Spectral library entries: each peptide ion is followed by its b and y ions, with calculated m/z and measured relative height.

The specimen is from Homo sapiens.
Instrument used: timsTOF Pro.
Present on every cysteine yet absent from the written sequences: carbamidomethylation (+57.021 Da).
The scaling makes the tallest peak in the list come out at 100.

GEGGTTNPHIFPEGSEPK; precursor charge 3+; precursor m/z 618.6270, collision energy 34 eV
244.1656 : 66 [y(2)]
517.2617 : 43 [y(5)]
570.7878 : 77 [y(10)++]
619.3142 : 84 [y(11)++]
646.3043 : 68 [y(6)]
676.3357 : 45 [y(12)++]
726.8595 : 77 [y(13)++]
743.3570 : 63 [y(7)]
805.8941 : 40 [y(15)++]
834.4048 : 83 [y(16)++]
890.4254 : 100 [y(8)]
1003.5095 : 60 [y(9)]
1140.5684 : 34 [y(10)]
1237.6212 : 18 [y(11)]

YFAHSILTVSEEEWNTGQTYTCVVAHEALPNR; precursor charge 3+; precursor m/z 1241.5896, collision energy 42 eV
386.2146 : 73 [y(3)]
499.2987 : 66 [y(4)]
606.2671 : 73 [b(5)]
633.3246 : 100 [y(11)++]
832.4352 : 39 [b(7)]
907.4744 : 26 [y(8)]

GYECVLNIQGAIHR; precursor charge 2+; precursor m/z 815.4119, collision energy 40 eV
350.1347 : 70 [b(3)]
425.2619 : 35 [y(3)]
496.2990 : 53 [y(4)]
553.3205 : 35 [y(5)]
681.3791 : 100 [y(6)]
794.4631 : 35 [y(7)]
908.5061 : 44 [y(8)]
949.4448 : 43 [b(8)]
1021.5901 : 62 [y(9)]
1120.6586 : 48 [y(10)]
1280.6892 : 48 [y(11)]

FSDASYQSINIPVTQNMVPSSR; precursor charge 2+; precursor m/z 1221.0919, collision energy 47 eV
446.2358 : 100 [y(4)]
545.3042 : 23 [y(5)]
671.2672 : 16 [b(6)]
790.3876 : 36 [y(7)]
799.3257 : 36 [b(7)]
886.3577 : 33 [b(8)]
999.4418 : 37 [b(9)]
1019.4938 : 30 [y(9)]
1113.4847 : 32 [b(10)]
1215.6150 : 13 [y(11)]
1226.5688 : 17 [b(11)]
1442.7421 : 20 [y(13)]

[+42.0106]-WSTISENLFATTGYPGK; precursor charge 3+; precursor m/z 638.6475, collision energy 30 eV
471.2400 : 82 [y(9)++]
746.3356 : 83 [b(6)]
749.3828 : 100 [y(14)++]
843.4227 : 79 [y(16)++]